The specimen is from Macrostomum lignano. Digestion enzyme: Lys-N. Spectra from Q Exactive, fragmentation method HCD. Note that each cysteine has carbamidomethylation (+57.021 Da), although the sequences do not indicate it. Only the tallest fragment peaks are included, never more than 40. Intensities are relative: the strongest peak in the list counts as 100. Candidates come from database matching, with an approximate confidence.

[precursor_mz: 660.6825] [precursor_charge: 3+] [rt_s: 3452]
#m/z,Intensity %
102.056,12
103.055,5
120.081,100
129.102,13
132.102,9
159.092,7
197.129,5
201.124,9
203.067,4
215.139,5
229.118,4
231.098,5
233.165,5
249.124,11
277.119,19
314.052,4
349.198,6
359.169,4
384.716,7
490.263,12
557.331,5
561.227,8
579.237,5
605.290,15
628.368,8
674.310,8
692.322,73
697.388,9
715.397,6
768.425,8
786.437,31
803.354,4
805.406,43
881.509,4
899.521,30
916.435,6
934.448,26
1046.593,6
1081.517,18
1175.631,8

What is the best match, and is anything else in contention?
KLDSLASALFEISDRSDL
How sure: 99%

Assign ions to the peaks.
E immonium	102.06
F immonium	120.08
y1	132.10
int SL	201.12
int DS	203.07
y2-H2O	229.12
int FE-CO	249.12
int FE	277.12
b7-H2O 2+	349.20
int SDR	359.17
b8-H2O 2+	384.72
y4	490.26
b5	557.33
y5	605.29
b6	628.37
y6-H2O	674.31
y6	692.32
b7-H2O	697.39
b7	715.40
b8-H2O	768.43
b8	786.44
y7	805.41
b9-H2O	881.51
b9	899.52
y8-H2O	916.44
y8	934.45
b10	1046.59
y9	1081.52
b11	1175.63

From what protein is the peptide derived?
Vitellogenin domain-containing protein (BOX15_Mlig024341g3, A0A267GF58), residues 302 to 319 (not unique: other genes encoding it, 4).

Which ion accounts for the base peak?
At m/z 120.081: F immonium, corresponding to the immonium ion of phenylalanine.